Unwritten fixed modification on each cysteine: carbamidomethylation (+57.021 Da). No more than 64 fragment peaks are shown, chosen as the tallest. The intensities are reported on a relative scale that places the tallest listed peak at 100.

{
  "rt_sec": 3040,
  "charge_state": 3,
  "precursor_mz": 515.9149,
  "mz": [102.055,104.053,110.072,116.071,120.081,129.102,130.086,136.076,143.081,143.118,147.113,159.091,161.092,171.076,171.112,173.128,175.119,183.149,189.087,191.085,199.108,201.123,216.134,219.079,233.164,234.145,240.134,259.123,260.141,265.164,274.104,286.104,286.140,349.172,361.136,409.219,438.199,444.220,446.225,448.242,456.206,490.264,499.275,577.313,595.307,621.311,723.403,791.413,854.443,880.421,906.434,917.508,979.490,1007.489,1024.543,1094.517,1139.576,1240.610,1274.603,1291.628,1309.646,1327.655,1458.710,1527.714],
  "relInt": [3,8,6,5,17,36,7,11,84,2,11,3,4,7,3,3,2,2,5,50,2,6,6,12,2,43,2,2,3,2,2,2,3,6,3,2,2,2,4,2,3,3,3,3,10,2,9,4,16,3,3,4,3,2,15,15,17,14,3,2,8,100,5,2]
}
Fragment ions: 147.113 y1 +K, 234.145 y2 +S, 349.172 y3 +D, 448.242 y4 +V, 595.307 y5 +F, 723.403 y6 +K, 854.443 y7 +M, 1024.543 y9 +GL, 1139.576 y10 +D, 1327.655 y12 +ST, 219.079 b2 +SM, 129.102 y1-H2O, 130.086 y1-NH3, 216.134 y2-H2O, 1309.646 y12-H2O, 191.085 a2, 143.118 internal-GL-CO, 161.092 internal-ST-CO, 171.076 internal-ST-H2O, 171.112 internal-GL, 189.087 internal-ST, 260.141 internal-MK, 274.104 internal-TDG, 286.140 internal-DGL, 361.136 internal-STDG, 490.264 internal-KFVD, 104.053 imm. M, 120.081 imm. F
Proposed sequence: SMSTDGLMKFVDSK (99%)
Chemical formula: C65H108N16O23S2 | Explained intensity: 66% | Backbone bonds with an ion: 10 of 13 | From protein: Citrate synthase, mitochondrial (Cs, Q9CZU6) | Neutral mass: 1544.723 Da | Order taken from the database: S1-M2, S3-T4, G6-L7

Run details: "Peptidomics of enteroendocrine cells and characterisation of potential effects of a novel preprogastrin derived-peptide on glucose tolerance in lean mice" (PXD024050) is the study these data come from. Organism of origin: Mus musculus. Proteins were digested with trypsin. Mass spectrometer: Q Exactive.